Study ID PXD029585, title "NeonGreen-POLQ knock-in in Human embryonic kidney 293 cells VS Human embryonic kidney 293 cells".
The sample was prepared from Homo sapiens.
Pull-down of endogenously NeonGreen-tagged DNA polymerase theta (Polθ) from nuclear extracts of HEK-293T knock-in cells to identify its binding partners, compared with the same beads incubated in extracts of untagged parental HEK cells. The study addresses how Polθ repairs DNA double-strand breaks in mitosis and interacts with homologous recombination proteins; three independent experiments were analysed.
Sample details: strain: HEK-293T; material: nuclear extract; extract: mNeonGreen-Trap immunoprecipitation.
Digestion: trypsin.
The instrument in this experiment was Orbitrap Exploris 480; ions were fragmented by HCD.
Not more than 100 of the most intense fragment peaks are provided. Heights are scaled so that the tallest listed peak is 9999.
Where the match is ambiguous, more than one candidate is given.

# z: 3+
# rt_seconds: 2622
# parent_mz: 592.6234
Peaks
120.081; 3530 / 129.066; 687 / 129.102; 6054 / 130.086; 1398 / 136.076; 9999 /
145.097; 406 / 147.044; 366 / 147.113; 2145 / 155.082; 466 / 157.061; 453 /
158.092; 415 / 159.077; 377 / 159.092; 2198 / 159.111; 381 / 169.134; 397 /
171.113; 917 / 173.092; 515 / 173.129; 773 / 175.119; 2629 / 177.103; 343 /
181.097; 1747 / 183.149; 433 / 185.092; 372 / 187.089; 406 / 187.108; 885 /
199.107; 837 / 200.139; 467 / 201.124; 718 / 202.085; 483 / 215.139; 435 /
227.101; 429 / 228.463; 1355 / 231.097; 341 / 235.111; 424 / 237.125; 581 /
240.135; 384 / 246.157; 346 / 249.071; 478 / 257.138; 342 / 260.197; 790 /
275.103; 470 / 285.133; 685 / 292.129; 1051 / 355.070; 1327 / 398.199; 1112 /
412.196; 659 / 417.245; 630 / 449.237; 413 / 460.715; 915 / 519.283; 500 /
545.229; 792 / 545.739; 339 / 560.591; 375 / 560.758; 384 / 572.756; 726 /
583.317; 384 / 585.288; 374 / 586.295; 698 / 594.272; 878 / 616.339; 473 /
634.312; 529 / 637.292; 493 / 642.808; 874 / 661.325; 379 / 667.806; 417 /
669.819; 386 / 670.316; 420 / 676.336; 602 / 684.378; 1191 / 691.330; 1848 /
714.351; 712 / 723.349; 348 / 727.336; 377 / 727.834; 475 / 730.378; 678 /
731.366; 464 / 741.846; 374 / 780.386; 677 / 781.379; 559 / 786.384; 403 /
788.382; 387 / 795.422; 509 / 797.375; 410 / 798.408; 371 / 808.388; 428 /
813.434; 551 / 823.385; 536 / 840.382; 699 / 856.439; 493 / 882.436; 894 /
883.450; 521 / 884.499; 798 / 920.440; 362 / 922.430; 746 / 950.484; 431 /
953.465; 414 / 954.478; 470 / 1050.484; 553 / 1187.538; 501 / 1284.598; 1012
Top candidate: AGWKENHATFMNELK
Probability: 99%
Next best: none
Modified residues: none
Mass error: +1.3 ppm
Observed mass: 1774.848 Da
Order not fixed by the main ion series: A1-G2, K4-H7, T9-M11, N12-E13
Interpreted peaks: 147.113 y1+ +K | 260.197 y2+ +L | 882.436 y7+ | 953.465 y8+ +A | 731.366 y12++ | 129.066 b2+ +AG | 823.385 b7+ | 412.196 b7++ | 637.292 b11++ | 129.102 y1-H2O+ | 130.086 y1-NH3+ | 1187.538 y10-NH3+ | 594.272 y10-NH3++ | 120.081 imm. F | 159.092 imm. W
Another precursor seems to contribute: YQTPPHQNFEDLER, 3+, precursor 591.94. Ions: 175.119 y1+ | 292.129 b2+ | 417.245 y3+ | 808.388 y6+ | 922.430 y7+ | 1050.484 y8+ | 1284.598 y10+